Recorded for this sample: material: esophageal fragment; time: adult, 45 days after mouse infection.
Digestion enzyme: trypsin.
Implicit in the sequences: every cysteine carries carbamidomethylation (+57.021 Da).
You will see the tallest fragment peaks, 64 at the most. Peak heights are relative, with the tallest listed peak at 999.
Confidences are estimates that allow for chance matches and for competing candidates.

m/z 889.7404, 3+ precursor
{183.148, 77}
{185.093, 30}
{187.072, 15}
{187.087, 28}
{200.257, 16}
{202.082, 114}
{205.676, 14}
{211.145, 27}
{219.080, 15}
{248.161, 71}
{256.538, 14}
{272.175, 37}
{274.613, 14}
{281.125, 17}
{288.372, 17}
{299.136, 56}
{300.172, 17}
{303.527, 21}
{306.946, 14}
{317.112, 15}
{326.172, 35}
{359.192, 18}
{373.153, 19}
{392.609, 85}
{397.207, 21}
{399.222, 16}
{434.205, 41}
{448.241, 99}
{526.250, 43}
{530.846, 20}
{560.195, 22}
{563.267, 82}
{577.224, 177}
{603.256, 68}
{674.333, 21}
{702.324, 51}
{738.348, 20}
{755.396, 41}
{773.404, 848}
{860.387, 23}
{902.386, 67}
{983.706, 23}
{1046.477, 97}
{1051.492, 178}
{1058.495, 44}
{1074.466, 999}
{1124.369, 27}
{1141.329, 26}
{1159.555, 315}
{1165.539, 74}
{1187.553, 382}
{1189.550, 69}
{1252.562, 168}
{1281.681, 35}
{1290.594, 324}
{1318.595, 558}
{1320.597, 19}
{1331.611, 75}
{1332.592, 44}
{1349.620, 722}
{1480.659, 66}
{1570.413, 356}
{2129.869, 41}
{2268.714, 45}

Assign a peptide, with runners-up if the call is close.
1) MDRAEVGEWIMPSNYDPIDAETK, very strong, 99%

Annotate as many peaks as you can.
internal PI-CO 183.148 | internal PS 185.093 | internal GE 187.072 | internal SN 202.082 | internal PI 211.145 | a_2+ 219.080 | y_2+ 248.161 | internal WI-CO 272.175 | internal PSN-H2O 281.125 | internal PSN 299.136 | internal WI 300.172 | internal DPI 326.172 | y_3-H2O+ 359.192 | internal GEW 373.153 | internal PIDA 397.207 | y_4+ 448.241 | y_9++ 526.250 | y_5+ 563.267 | internal PSNYD 577.224 | b_5+ 603.256 | a_6+ 674.333 | b_6+ 702.324 | y_7-H2O+ 755.396 | y_7+ 773.404 | a_9+ 1046.477 | y_9+ 1051.492 | b_9+ 1074.466 | a_10+ 1159.555 | y_10+ 1165.539 | b_10+ 1187.553 | y_11+ 1252.562 | a_11+ 1290.594 | b_11+ 1318.595 | y_12-H2O+ 1331.611 | y_12-NH3+ 1332.592 | y_12+ 1349.620 | y_13+ 1480.659

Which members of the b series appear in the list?
b5, b6, b9, b10 and b11.